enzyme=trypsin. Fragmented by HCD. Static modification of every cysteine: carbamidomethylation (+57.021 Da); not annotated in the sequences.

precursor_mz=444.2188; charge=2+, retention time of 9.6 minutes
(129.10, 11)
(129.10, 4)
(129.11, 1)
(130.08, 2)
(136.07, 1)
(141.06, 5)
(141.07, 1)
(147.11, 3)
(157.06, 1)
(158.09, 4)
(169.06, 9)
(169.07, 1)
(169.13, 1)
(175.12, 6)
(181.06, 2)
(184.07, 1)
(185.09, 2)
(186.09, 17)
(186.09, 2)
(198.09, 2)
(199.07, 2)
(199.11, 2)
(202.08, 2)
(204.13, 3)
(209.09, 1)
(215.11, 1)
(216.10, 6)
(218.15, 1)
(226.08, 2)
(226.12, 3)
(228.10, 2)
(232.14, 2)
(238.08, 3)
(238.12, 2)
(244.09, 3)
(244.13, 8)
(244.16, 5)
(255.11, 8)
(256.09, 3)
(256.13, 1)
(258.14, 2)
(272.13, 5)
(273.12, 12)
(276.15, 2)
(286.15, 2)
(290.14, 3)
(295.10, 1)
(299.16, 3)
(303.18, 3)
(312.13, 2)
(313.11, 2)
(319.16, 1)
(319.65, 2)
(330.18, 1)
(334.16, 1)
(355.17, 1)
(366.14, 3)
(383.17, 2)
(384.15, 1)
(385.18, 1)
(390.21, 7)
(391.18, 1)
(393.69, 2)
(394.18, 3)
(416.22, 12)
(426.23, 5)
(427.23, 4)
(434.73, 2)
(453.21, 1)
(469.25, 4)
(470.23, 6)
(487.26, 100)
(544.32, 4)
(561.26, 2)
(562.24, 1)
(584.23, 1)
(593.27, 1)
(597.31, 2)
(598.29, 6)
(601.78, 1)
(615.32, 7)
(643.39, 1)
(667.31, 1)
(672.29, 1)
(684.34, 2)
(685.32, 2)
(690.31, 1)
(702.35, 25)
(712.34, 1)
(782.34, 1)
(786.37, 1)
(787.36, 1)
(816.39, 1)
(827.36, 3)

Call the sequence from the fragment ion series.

The precursor m/z of 444.2188 at charge 2+ translates to a neutral mass of 886.423 Da.

y series from the C-terminal end, starting value H2O + H+ (19.018):
y1 175.12: +156.10 = R
y2 232.14: +57.02 = G
y3 303.18: +71.04 = A
y4 390.21: +87.03 = S
y5 487.26: +97.05 = P
y6 615.32: +128.06 = Q
y7 702.35: +87.03 = S
y8 816.39: +114.04 = N
Last y ion to whole peptide (MH+): 71.04 = A

b ions in order from the N-terminus, measured from a proton (1.007):
b2 186.09: +185.08 = a gap consistent with A + N, or G + Q
b3 273.12: +87.03 = S

The matching sequence is ANSQPSAGR, which has a calculated mass of 886.426 Da.

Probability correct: 0.99
Peak annotations:
m/z 158.09: a2
m/z 169.06: b2-NH3
m/z 175.12: y1
m/z 184.07: int NS-H2O
m/z 185.09: int PS
m/z 186.09: b2
m/z 198.09: int SQ-H2O
m/z 202.08: int NS
m/z 215.11: y2-NH3
m/z 216.10: int SQ
m/z 226.12: int QP
m/z 232.14: y2
m/z 238.12: int PSA-H2O
m/z 244.13: y5(2+)
m/z 255.11: b3-H2O
m/z 256.09: b3-NH3
m/z 256.13: int PSA
m/z 273.12: b3
m/z 286.15: y3-NH3
m/z 299.16: y6-H2O(2+)
m/z 303.18: y3
m/z 383.17: b4-H2O
m/z 384.15: b4-NH3
m/z 390.21: y4
m/z 469.25: y5-H2O
m/z 470.23: y5-NH3
m/z 487.26: y5
m/z 597.31: y6-H2O
m/z 598.29: y6-NH3
m/z 615.32: y6
m/z 684.34: y7-H2O
m/z 685.32: y7-NH3
m/z 702.35: y7
m/z 816.39: y8